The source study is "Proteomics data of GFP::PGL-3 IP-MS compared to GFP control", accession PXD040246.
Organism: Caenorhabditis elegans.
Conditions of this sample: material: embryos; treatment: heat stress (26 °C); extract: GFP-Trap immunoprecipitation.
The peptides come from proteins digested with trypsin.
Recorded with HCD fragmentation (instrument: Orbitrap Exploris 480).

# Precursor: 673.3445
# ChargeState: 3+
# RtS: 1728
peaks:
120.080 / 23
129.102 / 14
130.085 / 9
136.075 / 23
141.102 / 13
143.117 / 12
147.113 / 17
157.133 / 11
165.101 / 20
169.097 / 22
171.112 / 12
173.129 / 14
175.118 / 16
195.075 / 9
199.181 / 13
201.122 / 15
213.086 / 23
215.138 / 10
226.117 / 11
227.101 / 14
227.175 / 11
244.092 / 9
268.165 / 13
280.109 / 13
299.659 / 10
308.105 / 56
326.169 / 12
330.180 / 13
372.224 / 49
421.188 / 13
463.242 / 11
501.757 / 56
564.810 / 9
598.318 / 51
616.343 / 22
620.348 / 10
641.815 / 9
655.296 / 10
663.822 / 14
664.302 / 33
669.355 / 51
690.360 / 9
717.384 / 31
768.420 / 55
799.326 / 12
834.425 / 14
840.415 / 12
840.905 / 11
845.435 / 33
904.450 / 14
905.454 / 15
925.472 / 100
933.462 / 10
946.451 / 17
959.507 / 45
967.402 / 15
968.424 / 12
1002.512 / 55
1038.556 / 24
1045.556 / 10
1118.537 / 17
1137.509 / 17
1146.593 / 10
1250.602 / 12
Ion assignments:
- 129.102: y1-H2O
- 130.085: y1-NH3
- 143.117: a2
- 147.113: y1
- 171.112: b2
- 268.165: b3
- 299.659: y5 2+
- 372.224: y3
- 598.318: y5
- 669.355: y6
- 768.420: y7
- 840.415: y16 2+
- 1137.509: b12
- 1250.602: b13
Possible sequences:
* VAPAPASGNEENIVAPEPQK (highly likely)
Modifications: none
Chemical formula: C87H140N24O31
Error: +0.0 ppm
Intensity explained: 25%
Bonds covered: 9 of 19
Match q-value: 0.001
From protein: Sister chromatid cohesion protein DCC1 (dscc-1, O44992)
Protein's organism: Caenorhabditis elegans
Observed mass: 2017.012 Da
Order taken from the database: V1-A2, P5-N12, P16-E17, P18-Q19